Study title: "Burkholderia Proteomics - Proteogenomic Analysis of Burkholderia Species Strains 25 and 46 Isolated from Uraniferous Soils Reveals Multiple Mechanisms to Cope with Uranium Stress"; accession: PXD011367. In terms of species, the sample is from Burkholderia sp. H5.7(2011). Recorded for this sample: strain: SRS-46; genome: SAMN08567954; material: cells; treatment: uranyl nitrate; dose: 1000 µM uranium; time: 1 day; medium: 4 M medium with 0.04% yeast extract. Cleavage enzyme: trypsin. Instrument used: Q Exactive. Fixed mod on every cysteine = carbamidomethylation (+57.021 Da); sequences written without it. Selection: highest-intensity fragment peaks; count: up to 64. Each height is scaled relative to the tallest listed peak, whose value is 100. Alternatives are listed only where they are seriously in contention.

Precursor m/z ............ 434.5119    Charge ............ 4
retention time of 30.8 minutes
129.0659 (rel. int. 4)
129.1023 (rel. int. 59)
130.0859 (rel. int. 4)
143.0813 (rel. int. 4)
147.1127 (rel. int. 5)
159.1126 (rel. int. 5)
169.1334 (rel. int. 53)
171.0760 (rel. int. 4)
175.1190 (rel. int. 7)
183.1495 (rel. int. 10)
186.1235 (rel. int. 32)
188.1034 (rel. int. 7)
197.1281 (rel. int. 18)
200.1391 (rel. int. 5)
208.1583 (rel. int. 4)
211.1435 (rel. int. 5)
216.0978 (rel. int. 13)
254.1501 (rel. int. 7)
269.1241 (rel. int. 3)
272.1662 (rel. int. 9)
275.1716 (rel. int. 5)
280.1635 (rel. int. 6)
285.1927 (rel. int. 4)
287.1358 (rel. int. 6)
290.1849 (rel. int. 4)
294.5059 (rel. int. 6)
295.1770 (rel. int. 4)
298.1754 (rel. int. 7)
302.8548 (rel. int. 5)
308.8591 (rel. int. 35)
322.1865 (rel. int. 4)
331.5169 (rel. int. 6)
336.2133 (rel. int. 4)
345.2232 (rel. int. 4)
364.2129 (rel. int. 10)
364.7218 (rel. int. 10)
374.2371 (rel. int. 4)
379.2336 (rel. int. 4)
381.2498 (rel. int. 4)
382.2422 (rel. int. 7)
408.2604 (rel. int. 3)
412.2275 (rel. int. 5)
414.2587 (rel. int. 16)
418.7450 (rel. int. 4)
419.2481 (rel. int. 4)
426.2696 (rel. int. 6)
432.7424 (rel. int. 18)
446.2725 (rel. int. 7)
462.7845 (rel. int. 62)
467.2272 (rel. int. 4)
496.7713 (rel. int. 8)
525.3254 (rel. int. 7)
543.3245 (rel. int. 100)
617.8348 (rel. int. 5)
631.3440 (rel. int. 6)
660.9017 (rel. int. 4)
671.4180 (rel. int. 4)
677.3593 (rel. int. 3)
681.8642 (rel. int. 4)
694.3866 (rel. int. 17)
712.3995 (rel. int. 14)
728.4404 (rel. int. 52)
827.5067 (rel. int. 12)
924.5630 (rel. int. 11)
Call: NTAKPISVPVGKPTLGR (prob. 99%)
Modified residues: none
Chemical formula: C77H135N23O22
Calculated monoisotopic mass: 1734.0152 Da
Precursor mass error: +1.9 ppm
Backbone bonds with an ion: 12 of 16
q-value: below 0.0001
Precursor neutral mass: 1734.018 Da
Assigned peaks: int. VP-CO (169.1334); y1 (175.1190); int. PI-CO (183.1495); int. GK (186.1235); a2 (188.1034); int. VP (197.1281); int. AK (200.1391); int. PI (211.1435); b2 (216.0978); int. PVG (254.1501); b3-H2O (269.1241); y5(2+) (272.1662); int. PIS-H2O (280.1635); int. VGK (285.1927); b3 (287.1358); int. PIS (298.1754); y9(3+) (308.8591); y6(2+) (336.2133); y3 (345.2232); y7(2+) (364.7218); int. PVGK (382.2422); y8(2+) (414.2587); int. KPIS (426.2696); y4 (446.2725); y9(2+) (462.7845); y5 (543.3245); y13(2+) (660.9017); y6 (671.4180); b7-H2O (694.3866); b7 (712.3995); y7 (728.4404); y8 (827.5067); y9 (924.5630)